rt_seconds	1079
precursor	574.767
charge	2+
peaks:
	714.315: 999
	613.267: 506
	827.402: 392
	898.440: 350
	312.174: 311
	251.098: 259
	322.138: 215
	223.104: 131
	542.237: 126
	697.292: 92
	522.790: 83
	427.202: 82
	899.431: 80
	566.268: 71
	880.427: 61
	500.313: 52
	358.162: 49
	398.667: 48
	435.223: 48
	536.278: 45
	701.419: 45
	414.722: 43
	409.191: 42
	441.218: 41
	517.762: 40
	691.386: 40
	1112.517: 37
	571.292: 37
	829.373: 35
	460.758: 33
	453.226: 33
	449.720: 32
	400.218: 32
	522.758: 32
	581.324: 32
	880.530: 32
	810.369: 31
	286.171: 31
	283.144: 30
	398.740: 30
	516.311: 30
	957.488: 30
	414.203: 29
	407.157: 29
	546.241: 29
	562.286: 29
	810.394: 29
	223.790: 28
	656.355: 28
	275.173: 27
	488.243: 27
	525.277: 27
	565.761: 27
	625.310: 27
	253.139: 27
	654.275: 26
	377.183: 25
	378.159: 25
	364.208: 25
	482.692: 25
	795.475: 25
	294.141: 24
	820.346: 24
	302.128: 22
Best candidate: SYALTADDHR
Reliability: firm
Molecular formula: C48H73N15O18; Calculated mass: 1147.5258 Da; Explained intensity: 73%; Bonds covered: 7 of 9; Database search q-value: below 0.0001; Organism: Caulobacter vibrioides; Order not shown by the fragments: S1-Y2, H9-R10
Labelled peaks: 223.104: a2 | 251.098: b2 | 294.141: a3 | 312.174: y2 | 322.138: b3 | 409.191: y3-H2O | 414.203: y7++ | 427.202: y3 | 435.223: b4 | 441.218: y8-NH3++ | 449.720: y8++ | 536.278: b5 | 542.237: y4 | 565.761: prec-H2O++ | 566.268: prec-NH3++ | 613.267: y5 | 697.292: y6-NH3 | 714.315: y6 | 810.369: y7-NH3 | 827.402: y7 | 880.427: y8-H2O | 898.440: y8

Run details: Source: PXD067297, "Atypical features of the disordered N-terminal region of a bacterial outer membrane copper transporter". Sample origin: Caulobacter vibrioides NA1000. The sample: strain: NA1000; medium: PYE. Protein digestion was performed with trypsin. MS/MS acquired on timsTOF Pro.